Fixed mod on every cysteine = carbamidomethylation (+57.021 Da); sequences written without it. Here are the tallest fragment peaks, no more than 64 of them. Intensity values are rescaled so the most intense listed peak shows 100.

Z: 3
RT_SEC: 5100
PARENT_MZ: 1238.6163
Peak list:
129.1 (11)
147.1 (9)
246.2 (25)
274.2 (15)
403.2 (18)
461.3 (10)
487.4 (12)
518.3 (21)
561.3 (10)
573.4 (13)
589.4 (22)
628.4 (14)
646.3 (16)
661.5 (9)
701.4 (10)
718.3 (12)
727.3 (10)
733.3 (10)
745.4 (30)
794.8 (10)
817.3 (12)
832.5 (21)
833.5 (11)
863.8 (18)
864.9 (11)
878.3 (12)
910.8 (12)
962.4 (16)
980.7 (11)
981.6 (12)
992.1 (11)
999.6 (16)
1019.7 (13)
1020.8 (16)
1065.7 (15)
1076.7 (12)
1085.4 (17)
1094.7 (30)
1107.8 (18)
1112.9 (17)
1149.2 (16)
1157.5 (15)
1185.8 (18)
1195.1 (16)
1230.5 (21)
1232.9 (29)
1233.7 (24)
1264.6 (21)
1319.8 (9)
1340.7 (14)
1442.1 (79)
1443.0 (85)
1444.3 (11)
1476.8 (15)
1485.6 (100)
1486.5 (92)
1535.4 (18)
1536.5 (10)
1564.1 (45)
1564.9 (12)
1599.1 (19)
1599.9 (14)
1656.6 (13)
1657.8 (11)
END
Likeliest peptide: CLEDAGVSPEEVNYINAHATSTLAGDLAEINAIKK
Estimated probability: 90%
Modified residues: only the fixed ones
Precursor error: +0.4 ppm
Cleavages seen: 14 of 34
Precursor neutral mass: 3712.827 Da
Marked peaks: 1485.6 (y28++) | 1442.1 (y27++) | 745.4 (b7+) | 1232.9 (prec-H2O+++) | 246.2 (a2+) | 589.4 (b5+) | 518.3 (b4+) | 832.5 (b8+) | 1264.6 (y24++) | 1599.1 (y31++) | 1185.8 (y34+++) | 403.2 (b3+) | 999.6 (y9+) | 646.3 (b6+) | 1157.5 (y22++) | 274.2 (b2+) | 628.4 (b6-H2O+) | 1019.7 (y20++) | 573.4 (y5+) | 1656.6 (y32++) | 981.6 (y9-H2O+) | 833.5 (b8+ isotope) | 561.3 (a5+) | 1319.8 (y25-H2O++) | 147.1 (y1+)

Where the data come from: The sample was taken from Arabidopsis thaliana. Conditions of this sample: material: seedlings; time: 10 days old. Digestion was done with trypsin. Acquisition was done on Orbitrap Fusion. Expect fragment mass errors of up to 0.5 m/z.